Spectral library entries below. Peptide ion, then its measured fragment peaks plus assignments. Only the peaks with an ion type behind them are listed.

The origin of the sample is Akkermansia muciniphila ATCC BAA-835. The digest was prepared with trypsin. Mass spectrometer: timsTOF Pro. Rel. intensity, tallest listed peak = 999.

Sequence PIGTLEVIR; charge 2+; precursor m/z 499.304
268.167 11 b3+
271.178 12 y2-NH3+
288.203 19 y2+
369.211 33 b4+
387.272 23 y3+
490.296 29 precursor-H2O++
516.311 82 y4+
611.333 21 b6+
629.398 85 y5+
730.442 97 y6+
787.463 999 y7+
882.540 15 y8-H2O+
900.548 247 y8+
997.600 539 precursor+
Posterior probability: 0.99

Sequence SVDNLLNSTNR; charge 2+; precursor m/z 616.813
289.159 53 y2+
302.133 95 b3+
343.160 58 internal DNL
390.208 72 y3+
398.163 47 b4-H2O+
399.149 62 b4-NH3+
416.177 146 b4+
456.242 59 internal DNLL
477.239 167 y4+
501.263 196 a5+
511.248 65 b5-H2O+
512.235 147 b5-NH3+
514.757 32 y9-H2O++
529.258 269 b5+
574.254 42 y5-NH3+
591.282 863 y5+
608.297 225 precursor-NH3++
642.346 44 b6+
687.343 118 y6-NH3+
704.365 999 y6+
817.443 215 y7+
931.490 119 y8+
1029.484 32 y9-NH3+
1046.515 310 y9+
Posterior probability: 0.99

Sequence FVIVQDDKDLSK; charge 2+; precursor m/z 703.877
219.147 33 a2+
234.146 27 y2+
247.145 64 b2+
347.227 15 y3+
360.224 58 b3+
459.294 52 b4+
462.255 37 y4+
572.301 11 y10-NH3++
580.810 120 y10++
590.343 13 y5+
630.343 15 y11++
630.850 16 y11++ iso1
631.352 17 y11++ iso2
820.397 75 y7+
930.456 15 y8-H2O+
948.454 162 y8+
1047.529 117 y9+
1160.622 66 y10+
1406.745 999 precursor+
Posterior probability: 0.99

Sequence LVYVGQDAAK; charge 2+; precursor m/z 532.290
301.115 18 internal GQD
320.160 21 internal YVG
372.150 18 internal GQDA
376.221 126 b3+
404.209 33 y4+
426.219 64 y8++
571.279 18 y6-H2O+
589.292 598 y6+
671.334 20 y7-NH3+
688.359 527 y7+
851.421 999 y8+
950.492 99 y9+
Posterior probability: 0.99